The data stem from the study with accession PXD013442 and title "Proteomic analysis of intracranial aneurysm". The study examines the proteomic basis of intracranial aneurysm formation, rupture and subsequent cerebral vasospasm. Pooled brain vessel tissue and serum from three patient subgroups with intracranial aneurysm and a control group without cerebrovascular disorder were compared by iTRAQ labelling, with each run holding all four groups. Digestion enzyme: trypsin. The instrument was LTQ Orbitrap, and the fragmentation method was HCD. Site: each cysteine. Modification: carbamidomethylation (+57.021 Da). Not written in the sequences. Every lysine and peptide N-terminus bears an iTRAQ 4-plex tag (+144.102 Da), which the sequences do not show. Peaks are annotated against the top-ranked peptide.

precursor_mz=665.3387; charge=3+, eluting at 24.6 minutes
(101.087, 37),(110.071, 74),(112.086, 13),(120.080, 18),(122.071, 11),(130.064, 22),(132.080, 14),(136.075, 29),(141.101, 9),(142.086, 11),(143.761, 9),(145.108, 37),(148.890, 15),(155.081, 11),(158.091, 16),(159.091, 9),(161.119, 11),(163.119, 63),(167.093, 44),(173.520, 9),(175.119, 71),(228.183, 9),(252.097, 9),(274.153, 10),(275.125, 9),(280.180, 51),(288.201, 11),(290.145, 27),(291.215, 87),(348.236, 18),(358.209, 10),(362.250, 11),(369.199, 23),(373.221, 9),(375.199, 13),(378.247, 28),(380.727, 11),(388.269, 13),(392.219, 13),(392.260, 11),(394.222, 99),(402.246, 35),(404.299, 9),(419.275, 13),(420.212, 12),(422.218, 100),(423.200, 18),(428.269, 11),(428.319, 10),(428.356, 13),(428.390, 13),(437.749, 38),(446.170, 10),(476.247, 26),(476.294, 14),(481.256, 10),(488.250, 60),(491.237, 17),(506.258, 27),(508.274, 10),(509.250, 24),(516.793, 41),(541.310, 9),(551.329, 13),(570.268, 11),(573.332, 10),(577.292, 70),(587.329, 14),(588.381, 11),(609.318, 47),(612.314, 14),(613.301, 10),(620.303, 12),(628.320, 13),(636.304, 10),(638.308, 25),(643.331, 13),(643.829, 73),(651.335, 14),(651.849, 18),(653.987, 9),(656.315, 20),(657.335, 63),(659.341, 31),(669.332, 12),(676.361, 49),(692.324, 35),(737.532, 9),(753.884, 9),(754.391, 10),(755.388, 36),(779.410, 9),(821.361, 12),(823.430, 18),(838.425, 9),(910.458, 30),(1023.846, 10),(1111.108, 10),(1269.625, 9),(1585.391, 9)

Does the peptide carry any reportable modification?
No.

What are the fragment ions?
175.119  y1
369.199  y3
506.258  y4
692.324  y6
821.361  y7
753.884  y11(2+)
274.153  b1
373.221  b2
488.250  b3
380.727  b4(2+)
437.749  b5(2+)
587.329  b7(2+)
651.849  b8(2+)
910.458  b13(2+)
158.091  y1-NH3
643.331  b8-NH3(2+)
659.341  parent-H2O(3+)
110.071  imm H
112.086  imm R-NH3
159.091  imm W
145.108  intact tag
754.391  y11(2+) 13C

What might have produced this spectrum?
EVDKNWLEGEHHGR (confident, 99%)

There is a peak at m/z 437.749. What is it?
Ion b5(2+) is the peak at m/z 437.749: the first 5 residues (EVDKN), charge 2+.

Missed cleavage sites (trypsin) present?
The peptide has 1, after K4.